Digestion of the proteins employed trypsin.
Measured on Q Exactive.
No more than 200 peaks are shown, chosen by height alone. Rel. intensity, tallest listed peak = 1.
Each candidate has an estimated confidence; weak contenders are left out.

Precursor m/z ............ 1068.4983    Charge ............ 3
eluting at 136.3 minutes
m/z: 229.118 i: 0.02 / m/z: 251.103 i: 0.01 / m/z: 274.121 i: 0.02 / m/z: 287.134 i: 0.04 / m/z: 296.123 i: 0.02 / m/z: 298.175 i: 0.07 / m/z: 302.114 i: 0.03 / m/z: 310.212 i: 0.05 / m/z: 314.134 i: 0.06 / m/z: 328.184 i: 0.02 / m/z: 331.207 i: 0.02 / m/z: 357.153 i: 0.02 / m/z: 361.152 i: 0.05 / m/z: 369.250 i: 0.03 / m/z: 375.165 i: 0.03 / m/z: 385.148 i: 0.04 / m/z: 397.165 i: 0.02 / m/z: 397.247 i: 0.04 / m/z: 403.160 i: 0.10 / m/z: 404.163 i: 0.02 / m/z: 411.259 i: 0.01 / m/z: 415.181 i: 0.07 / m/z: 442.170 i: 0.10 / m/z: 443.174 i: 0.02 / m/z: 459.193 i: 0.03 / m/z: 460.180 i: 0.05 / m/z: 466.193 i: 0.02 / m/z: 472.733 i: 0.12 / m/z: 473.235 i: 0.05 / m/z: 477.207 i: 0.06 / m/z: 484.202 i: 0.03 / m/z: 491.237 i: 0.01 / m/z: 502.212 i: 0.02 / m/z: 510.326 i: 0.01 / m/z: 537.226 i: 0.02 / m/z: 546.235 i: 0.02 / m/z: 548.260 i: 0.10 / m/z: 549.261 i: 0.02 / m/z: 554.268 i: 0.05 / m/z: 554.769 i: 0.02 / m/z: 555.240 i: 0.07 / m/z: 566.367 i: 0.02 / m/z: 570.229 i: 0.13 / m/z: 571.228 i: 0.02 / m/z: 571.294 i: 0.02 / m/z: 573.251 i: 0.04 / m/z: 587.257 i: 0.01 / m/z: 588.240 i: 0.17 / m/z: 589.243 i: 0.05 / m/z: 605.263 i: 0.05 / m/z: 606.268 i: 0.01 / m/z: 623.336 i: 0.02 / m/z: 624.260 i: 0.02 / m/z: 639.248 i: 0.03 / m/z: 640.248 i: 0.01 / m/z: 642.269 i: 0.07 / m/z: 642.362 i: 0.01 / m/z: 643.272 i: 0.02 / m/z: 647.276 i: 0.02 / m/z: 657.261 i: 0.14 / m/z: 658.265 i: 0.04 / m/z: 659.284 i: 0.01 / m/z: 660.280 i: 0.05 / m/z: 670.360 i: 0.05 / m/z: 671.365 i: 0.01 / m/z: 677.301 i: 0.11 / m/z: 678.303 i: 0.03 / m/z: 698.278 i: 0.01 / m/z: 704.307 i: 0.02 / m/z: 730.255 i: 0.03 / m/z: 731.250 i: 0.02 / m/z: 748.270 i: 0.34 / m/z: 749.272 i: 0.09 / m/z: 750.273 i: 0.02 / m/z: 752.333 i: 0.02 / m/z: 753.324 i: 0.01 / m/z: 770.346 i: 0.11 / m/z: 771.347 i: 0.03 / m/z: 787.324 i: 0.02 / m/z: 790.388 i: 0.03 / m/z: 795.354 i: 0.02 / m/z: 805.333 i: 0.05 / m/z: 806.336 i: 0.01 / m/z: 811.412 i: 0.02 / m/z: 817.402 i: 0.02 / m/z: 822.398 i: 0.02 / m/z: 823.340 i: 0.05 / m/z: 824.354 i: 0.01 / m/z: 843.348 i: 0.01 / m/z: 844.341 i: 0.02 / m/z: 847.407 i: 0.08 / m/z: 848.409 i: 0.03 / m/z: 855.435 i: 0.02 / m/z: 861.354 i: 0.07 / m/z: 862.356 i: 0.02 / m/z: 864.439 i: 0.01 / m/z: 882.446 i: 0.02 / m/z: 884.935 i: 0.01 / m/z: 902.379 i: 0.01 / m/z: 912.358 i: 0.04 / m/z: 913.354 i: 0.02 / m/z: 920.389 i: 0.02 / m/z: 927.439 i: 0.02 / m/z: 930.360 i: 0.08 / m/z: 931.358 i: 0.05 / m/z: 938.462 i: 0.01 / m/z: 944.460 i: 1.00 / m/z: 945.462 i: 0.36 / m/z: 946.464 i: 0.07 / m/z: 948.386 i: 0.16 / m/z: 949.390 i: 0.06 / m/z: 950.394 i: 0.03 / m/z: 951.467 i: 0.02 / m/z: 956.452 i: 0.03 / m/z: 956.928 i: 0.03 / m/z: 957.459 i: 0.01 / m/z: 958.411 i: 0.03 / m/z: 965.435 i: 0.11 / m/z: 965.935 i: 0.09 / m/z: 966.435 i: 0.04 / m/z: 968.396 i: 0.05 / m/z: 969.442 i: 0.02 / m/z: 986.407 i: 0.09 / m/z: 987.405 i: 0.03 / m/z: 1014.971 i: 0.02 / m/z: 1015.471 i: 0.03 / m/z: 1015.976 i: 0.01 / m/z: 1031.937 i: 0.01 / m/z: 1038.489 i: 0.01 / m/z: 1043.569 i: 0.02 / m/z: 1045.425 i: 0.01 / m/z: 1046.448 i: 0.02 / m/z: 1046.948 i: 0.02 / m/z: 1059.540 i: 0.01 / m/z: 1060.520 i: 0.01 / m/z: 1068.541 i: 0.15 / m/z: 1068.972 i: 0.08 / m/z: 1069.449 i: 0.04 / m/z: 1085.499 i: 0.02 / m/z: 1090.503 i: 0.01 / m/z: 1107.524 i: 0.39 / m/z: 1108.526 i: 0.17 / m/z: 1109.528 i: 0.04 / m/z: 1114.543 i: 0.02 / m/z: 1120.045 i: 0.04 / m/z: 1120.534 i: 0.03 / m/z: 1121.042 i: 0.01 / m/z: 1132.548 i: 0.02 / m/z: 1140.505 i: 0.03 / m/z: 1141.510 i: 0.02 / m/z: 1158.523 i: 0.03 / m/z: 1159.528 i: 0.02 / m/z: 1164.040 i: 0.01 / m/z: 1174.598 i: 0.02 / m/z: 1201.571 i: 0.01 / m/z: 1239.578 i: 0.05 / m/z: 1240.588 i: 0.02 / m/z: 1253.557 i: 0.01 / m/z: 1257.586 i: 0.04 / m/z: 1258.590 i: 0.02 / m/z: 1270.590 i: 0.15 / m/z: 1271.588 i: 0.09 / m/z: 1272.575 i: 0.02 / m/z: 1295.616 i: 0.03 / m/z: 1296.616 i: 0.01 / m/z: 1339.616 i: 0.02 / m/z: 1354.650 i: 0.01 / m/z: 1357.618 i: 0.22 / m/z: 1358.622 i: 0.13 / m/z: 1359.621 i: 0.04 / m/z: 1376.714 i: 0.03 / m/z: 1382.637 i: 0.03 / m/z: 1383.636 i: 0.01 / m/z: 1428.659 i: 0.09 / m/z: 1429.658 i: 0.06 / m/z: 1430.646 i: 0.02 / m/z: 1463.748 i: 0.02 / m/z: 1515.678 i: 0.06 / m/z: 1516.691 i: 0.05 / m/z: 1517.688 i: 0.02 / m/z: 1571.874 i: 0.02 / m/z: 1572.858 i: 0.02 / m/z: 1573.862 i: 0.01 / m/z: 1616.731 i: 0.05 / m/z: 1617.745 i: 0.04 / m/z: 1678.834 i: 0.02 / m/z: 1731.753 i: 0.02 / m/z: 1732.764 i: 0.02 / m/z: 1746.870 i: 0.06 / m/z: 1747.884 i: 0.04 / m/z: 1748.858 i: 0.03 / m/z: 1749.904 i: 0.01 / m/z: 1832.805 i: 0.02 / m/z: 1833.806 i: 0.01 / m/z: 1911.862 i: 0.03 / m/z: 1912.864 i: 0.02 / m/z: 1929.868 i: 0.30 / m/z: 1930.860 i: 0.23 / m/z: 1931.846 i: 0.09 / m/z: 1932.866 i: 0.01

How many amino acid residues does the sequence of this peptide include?
It contains 30 residues.

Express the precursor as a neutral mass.
The neutral mass is 3202.473 Da, from (m/z − 1.00728) × 3.

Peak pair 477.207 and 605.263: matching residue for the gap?
Between the peaks lies a gap of 128.056, matching glutamine (Q), for which the residue mass is 128.059.

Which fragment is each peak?
331.207 [y3+] | 491.237 [y4+] | 548.260 [y5+] | 677.301 [y6+] | 790.388 [y7+] | 847.407 [y8+] | 944.460 [y9+] | 472.733 [y9++] | 1107.524 [y10+] | 554.268 [y10++] | 1270.590 [y11+] | 1357.618 [y12+] | 1428.659 [y13+] | 1515.678 [y14+] | 1616.731 [y15+] | 1731.753 [y16+] | 1832.805 [y17+] | 1929.868 [y18+] | 965.435 [y18++] | 1014.971 [y19++] | 1120.045 [y21++] | 477.207 [b5+] | 605.263 [b6+] | 659.284 [y6-H2O+] | 660.280 [y6-NH3+] | 927.439 [y9-NH3+] | 1090.503 [y10-NH3+] | 1253.557 [y11-NH3+] | 1339.616 [y12-H2O+] | 1911.862 [y18-H2O+] | 956.928 [y18-NH3++] | 302.114 [b3-NH3+] | 403.160 [b4-NH3+] | 459.193 [b5-H2O+] | 460.180 [b5-NH3+] | 587.257 [b6-H2O+] | 588.240 [b6-NH3+] | 748.270 [b7-NH3+] | 861.354 [b8-NH3+] | 948.386 [b9-NH3+] | 1045.425 [b10-NH3+] | 1158.523 [b11-NH3+] | 1257.586 [b12-NH3+] | 1354.650 [b13-NH3+] | 251.103 [SY internal] | 274.121 [C[Carbamidomethyl]L internal] | 287.134 [TGQ internal] | 296.123 [PTD-H2O internal] | 298.175 [LSP internal] | 310.212 [PLV internal] | 314.134 [PTD internal] | 361.152 [C[Carbamidomethyl]LS internal] | 397.247 [SPLV internal] | 411.259 [LSPL internal] | 415.181 [PTDT internal] | 502.212 [PTDTS internal] | 573.251 [PTDTSA internal] | 623.336 [PLVPTD internal] | 404.163 [b4-NH3+ iso1] | 473.235 [y9++ iso1] | 549.261 [y5+ iso1] | 554.769 [y10++ iso1] | 589.243 [b6-NH3+ iso1] | 606.268 [b6+ iso1] | 678.303 [y6+ iso1] | 749.272 [b7-NH3+ iso1] | 750.273 [b7-NH3+ iso2] | 848.409 [y8+ iso1] | 862.356 [b8-NH3+ iso1] | 945.462 [y9+ iso1] | 946.464 [y9+ iso2] | 949.390 [b9-NH3+ iso1] | 950.394 [b9-NH3+ iso2] | 965.935 [y18++ iso1] | 966.435 [y18++ iso2] | 1015.471 [y19++ iso1] | 1015.976 [y19++ iso2] | 1108.526 [y10+ iso1] | 1109.528 [y10+ iso2] | 1159.528 [b11-NH3+ iso1] | 1258.590 [b12-NH3+ iso1] | 1271.588 [y11+ iso1] | 1358.622 [y12+ iso1] | 1359.621 [y12+ iso2] | 1429.658 [y13+ iso1] | 1516.691 [y14+ iso1] | 1517.688 [y14+ iso2] | 1617.745 [y15+ iso1] | 1732.764 [y16+ iso1] | 1833.806 [y17+ iso1] | 1912.864 [y18-H2O+ iso1] | 1930.860 [y18+ iso1]

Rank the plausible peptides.
FNGTGQC[Carbamidomethyl]LSPLVPTDTSASYYPGIEGC[Carbamidomethyl]GVR (prob. 0.95)

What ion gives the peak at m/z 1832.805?
m/z: 1832.805 | Ion: y17+ | Description: the last 17 residues (TDTSASYYPGIEGCGVR), charge 1+